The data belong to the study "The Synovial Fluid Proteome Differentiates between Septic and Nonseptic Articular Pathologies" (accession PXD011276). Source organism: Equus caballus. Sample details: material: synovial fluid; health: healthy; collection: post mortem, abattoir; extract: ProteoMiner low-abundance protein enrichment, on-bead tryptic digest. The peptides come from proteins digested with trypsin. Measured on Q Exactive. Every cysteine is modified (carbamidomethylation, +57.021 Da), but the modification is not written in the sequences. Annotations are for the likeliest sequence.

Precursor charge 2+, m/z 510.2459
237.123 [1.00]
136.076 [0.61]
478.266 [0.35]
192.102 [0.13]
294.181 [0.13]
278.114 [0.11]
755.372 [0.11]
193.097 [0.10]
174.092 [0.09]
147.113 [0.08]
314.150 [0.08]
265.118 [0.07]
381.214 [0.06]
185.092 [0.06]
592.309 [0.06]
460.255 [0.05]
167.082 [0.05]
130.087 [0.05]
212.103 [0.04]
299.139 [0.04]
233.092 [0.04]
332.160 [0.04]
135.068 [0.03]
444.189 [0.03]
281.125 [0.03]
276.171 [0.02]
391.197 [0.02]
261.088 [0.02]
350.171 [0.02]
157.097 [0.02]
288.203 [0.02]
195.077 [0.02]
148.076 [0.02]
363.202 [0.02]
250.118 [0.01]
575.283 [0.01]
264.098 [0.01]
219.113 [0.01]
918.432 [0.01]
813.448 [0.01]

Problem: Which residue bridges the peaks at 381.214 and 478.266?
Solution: The interval measures 97.052 and matches proline (P), residue mass 97.053.

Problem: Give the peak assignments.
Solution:
147.113 y_1 +K
294.181 y_2 +F
381.214 y_3 +S
478.266 y_4 +P
592.309 y_5 +N
755.372 y_6 +Y
918.432 y_7 +Y
265.118 b_2 +TY
130.087 y_1-NH3
276.171 y_2-H2O
363.202 y_3-H2O
460.255 y_4-H2O
575.283 y_5-NH3
237.123 a_2
157.097 internal-PS-CO
167.082 internal-PS-H2O
185.092 internal-PS
212.103 internal-NP
250.118 internal-YN-CO
278.114 internal-YN
314.150 internal-PSF-H2O
332.160 internal-PSF
136.076 immonium Y

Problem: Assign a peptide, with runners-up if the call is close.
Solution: TYYNPSFK
Chance of being right: 0.99
Competing matches: none

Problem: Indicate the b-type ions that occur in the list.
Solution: b2.

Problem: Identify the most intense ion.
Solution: m/z: 237.123 | Ion: a_2 | Description: the first 2 residues (TY), charge 1+, minus CO

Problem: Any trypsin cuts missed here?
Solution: Missed sites: 0.